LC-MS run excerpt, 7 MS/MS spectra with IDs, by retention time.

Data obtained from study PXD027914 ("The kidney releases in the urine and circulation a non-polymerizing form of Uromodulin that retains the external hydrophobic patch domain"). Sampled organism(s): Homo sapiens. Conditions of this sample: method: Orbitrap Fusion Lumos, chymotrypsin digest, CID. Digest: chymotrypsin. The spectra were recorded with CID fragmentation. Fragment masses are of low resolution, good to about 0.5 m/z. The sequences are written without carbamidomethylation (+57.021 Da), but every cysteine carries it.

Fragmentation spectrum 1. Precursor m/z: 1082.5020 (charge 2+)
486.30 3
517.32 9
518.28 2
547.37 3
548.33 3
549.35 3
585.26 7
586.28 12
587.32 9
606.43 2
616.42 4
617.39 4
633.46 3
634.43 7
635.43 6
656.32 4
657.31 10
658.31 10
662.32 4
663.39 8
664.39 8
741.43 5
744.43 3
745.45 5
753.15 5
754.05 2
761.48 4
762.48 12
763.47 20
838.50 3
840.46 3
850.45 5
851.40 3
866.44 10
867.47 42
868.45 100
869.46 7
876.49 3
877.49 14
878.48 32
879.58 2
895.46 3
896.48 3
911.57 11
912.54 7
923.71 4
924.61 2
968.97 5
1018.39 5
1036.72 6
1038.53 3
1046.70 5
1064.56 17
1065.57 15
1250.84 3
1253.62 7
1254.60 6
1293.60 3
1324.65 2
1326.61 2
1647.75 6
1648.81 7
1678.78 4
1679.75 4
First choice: RASSDPPEAPCTGPPSAPQEL (confidence 90%)
Error: -0.4 ppm; Source protein: Ephrin type-B receptor 6 (EPHB6, O15197); Location: 356-376; Stretches of unproven order: R1-D5, P6-E8, P10-T12, P15-A17, P18-L21
Identified fragments: 878.48 -> y9-17 | 877.49 -> y9-18 | 586.28 -> a6 | 911.57 -> b9 | 517.32 -> b5 | 1253.62 -> y12 | 1648.81 -> y16 isotope | 912.54 -> b9 isotope | 1647.75 -> y16 | 1254.60 -> y12 isotope | 741.43 -> y7 | 1678.78 -> b17 | 1679.75 -> b17 isotope | 840.46 -> b8 | 838.50 -> y8 | 486.30 -> y4 | 895.46 -> y9 | 879.58 -> y9-17 isotope | 1326.61 -> b13 | 1324.65 -> y13 | 518.28 -> b5 isotope

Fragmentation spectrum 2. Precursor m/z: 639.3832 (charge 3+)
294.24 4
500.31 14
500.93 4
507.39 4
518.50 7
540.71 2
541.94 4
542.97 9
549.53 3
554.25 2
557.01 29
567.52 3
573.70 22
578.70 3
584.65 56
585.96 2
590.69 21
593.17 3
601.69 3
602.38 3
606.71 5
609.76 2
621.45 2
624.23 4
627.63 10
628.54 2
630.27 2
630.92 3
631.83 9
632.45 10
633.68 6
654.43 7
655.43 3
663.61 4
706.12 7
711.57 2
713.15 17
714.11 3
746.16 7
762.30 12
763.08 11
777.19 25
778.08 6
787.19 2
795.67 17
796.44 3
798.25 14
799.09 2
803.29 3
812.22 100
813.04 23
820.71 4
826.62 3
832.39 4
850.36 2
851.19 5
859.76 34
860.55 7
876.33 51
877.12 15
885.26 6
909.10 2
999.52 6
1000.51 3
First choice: VVKVIDRLSRDELVKF (confidence 99%)
Error: +1.2 ppm; Source protein: Collagen alpha-1(VI) chain (COL6A1, P12109); Location: 638-653; Stretches of unproven order: I5-D6, R7-L13
Identified fragments: 812.22 -> b14(2+) | 876.33 -> b15(2+) | 859.76 -> y14(2+) | 573.70 -> y14(3+) | 795.67 -> y13(2+) | 762.30 -> b13(2+) | 631.83 -> y10(2+) | 654.43 -> b6 | 746.16 -> y12(2+) | 294.24 -> y2 | 655.43 -> b6 isotope | 909.10 -> y15(2+)

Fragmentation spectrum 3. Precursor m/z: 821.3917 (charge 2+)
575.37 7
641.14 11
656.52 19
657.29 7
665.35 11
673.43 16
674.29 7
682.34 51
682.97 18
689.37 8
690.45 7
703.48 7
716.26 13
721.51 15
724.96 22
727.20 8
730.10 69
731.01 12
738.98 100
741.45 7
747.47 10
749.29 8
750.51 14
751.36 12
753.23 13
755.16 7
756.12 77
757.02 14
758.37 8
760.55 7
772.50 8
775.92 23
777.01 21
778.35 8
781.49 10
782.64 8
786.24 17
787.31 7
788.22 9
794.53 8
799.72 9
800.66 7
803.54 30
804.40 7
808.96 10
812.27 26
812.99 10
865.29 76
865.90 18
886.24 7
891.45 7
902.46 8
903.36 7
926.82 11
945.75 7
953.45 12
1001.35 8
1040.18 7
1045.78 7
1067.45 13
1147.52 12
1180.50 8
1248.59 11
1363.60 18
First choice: AAFGDLNSDKQTDLF (confidence 99%)
Error: +0.4 ppm; Source protein: T-cell immunomodulatory protein (ITFG1, Q8TB96); Location: 51-65; Stretches of unproven order: F3-D5, S8-D9, K10-Q11
Identified fragments: 738.98 -> b14(2+) | 682.34 -> b13(2+) | 812.27 -> precursor-18(2+) | 1363.60 -> b13 | 750.51 -> y13(2+) | 1067.45 -> y9 | 751.36 -> y6 | 1147.52 -> b11 | 953.45 -> y8 | 1248.59 -> b12 | 758.37 -> b8-18 | 1180.50 -> y10 | 1001.35 -> b10-18 | 689.37 -> b7 | 575.37 -> b6 | 891.45 -> b9

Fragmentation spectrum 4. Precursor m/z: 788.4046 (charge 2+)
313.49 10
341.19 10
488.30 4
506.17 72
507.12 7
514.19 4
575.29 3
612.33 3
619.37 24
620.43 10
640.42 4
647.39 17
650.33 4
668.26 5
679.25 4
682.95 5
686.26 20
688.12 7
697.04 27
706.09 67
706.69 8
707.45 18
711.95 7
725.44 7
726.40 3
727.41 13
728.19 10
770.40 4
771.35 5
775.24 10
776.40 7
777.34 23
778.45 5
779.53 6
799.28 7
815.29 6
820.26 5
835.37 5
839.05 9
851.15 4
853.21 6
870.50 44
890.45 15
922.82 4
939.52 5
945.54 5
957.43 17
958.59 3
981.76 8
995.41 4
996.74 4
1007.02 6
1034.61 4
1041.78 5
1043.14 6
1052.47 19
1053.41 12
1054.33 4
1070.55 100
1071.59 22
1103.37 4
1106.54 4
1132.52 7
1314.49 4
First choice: DLSQNQIASLPSGVF (confidence 90%)
Error: +0.4 ppm; Source protein: Vasorin (VASN, Q6EMK4); Location: 82-96; Stretches of unproven order: D1-Q4, N5-Q6, P11-F15
Identified fragments: 1070.55 -> b10 | 506.17 -> y5 | 706.09 -> y7 | 870.50 -> b8 | 619.37 -> y6 | 777.34 -> y8 | 1071.59 -> b10 isotope | 686.26 -> b6 | 1052.47 -> b10-18 | 957.43 -> b9 | 890.45 -> y9 | 1053.41 -> b10-18 isotope | 620.43 -> y6 isotope | 799.28 -> b7 | 507.12 -> y5 isotope | 1132.52 -> y11 | 779.53 -> precursor-18(2+) | 778.45 -> y8 isotope | 771.35 -> a7 | 939.52 -> b9-18 | 668.26 -> b6-18 | 488.30 -> y5-18 | 958.59 -> b9 isotope

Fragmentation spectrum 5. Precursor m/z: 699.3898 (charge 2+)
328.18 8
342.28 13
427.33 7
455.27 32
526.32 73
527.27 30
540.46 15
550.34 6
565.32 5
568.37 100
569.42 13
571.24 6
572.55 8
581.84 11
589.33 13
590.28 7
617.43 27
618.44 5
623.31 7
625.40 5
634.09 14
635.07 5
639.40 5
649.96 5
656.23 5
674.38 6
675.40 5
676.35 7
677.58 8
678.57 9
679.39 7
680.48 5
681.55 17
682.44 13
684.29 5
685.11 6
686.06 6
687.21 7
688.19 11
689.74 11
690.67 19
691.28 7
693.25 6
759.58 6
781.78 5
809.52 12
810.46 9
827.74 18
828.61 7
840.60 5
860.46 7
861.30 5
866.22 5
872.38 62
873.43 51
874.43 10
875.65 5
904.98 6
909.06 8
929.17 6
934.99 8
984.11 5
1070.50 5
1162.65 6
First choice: LSCEVIGIPTPVL (confidence 90%)
Error: +1.0 ppm; Source protein: Insulin-like growth factor-binding protein 7 (IGFBP7, Q16270); Location: 179-191; Stretches of unproven order: L1-V5, I6-G7, P9-T10, P11-L13
Identified fragments: 526.32 -> y5 | 872.38 -> b8 | 527.27 -> y5 isotope | 690.67 -> precursor-18(2+) | 589.33 -> b5 | 809.52 -> y8 | 328.18 -> y3 | 590.28 -> b5 isotope | 674.38 -> a6 | 571.24 -> b5-18 | 684.29 -> b6-18 | 1070.50 -> b10 | 639.40 -> y6

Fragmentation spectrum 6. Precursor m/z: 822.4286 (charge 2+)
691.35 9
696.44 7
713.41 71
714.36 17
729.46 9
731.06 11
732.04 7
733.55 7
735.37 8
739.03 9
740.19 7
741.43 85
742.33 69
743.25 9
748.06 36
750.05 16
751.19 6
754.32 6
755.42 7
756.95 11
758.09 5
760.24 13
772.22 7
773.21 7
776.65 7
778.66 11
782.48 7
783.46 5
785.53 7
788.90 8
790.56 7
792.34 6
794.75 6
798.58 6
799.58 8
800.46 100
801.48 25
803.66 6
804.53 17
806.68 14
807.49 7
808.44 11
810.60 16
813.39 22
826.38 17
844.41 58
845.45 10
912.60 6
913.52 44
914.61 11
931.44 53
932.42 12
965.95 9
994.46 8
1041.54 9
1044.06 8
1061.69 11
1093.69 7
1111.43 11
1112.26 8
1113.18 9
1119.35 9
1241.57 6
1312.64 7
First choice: DTLGSEGALSPGGVASLL (confidence 90%)
Error: +0.8 ppm; Stretches of unproven order: D1-E6, G7-A8, P11-V14, S16-L18
Identified fragments: 800.46 -> y9 | 713.41 -> y8 | 844.41 -> b9 | 931.44 -> b10 | 913.52 -> y10 | 801.48 -> y9 isotope | 813.39 -> precursor-18(2+) | 826.38 -> b9-18 | 714.36 -> y8 isotope | 932.42 -> b10 isotope | 914.61 -> y10 isotope | 845.45 -> b9 isotope | 1041.54 -> y12 | 1312.64 -> b15 | 782.48 -> y9-18 | 1241.57 -> b14

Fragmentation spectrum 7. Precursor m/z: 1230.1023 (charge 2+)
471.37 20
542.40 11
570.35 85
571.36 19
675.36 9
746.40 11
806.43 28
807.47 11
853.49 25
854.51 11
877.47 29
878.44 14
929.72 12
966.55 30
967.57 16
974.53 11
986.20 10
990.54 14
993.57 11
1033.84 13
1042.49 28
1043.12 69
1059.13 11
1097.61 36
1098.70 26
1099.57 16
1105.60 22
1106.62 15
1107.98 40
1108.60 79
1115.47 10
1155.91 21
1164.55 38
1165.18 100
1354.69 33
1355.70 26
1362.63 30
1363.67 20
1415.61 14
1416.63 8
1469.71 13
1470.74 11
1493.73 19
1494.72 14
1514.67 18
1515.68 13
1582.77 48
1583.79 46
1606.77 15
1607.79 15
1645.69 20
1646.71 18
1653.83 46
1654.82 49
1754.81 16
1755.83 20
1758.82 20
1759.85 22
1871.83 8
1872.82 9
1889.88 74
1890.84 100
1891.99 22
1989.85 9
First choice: VIEEVPGELMQEDLATDDVMLL (confidence 90%)
Error: +1.7 ppm; Stretches of unproven order: V1-E4, P6-E8, Q11-E12, D17-L22
Identified fragments: 1890.84 -> y17 isotope | 570.35 -> b5 | 1889.88 -> y17 | 1654.82 -> b15 isotope | 1582.77 -> b14 | 1653.83 -> b15 | 1583.79 -> b14 isotope | 1097.61 -> b10 | 1354.69 -> b12 | 1362.63 -> y12 | 966.55 -> b9 | 877.47 -> y8 | 806.43 -> y7 | 1098.70 -> b10 isotope | 1355.70 -> b12 isotope | 853.49 -> b8 | 1105.60 -> y10 | 1363.67 -> y12 isotope | 1755.83 -> b16 isotope | 471.37 -> b4 | 571.36 -> b5 isotope | 1493.73 -> y13 | 1754.81 -> b16 | 967.57 -> b9 isotope | 1606.77 -> y14 | 1106.62 -> y10 isotope | 1607.79 -> y14 isotope | 1494.72 -> y13 isotope | 990.54 -> y9 | 878.44 -> y8 isotope | 1469.71 -> b13 | 1470.74 -> b13 isotope | 807.47 -> y7 isotope | 854.51 -> b8 isotope | 542.40 -> a5 | 1872.82 -> y17-18 isotope | 1871.83 -> y17-18